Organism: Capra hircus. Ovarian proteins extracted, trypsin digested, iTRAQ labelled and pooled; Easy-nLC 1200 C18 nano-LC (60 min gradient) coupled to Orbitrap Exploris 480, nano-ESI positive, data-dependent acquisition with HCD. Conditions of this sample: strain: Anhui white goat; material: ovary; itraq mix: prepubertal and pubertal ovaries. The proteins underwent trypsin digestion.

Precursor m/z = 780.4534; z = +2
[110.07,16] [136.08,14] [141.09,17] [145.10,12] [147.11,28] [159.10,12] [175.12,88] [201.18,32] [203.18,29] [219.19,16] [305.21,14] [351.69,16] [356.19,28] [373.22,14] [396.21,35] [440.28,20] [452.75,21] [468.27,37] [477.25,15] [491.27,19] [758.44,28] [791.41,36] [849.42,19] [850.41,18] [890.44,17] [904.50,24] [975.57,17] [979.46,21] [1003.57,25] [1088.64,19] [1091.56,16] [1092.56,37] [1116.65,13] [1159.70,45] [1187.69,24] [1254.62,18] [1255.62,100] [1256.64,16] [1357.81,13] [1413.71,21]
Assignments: 175.12 = y(1); 373.22 = y(3); 491.27 = b(1); 791.41 = b(4); 904.50 = b(5); 1003.57 = b(6); 1116.65 = b(7); 1187.69 = b(8); 356.19 = y(3)-NH3; 1159.70 = a(8); 305.21 = tag ion
Peptide candidates:
  [+304.2054]-E[+57.0215]TQALVLAPTR: 0.90
Mods: an iTRAQ 8-plex tag on the N-terminus and carbamidomethylation on E1
Mass error: -4.0 ppm
Intensity explained: 33%
Backbone bonds with an ion: 7 of 10
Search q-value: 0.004
Stretches of unproven order: T2-A4, P9-T10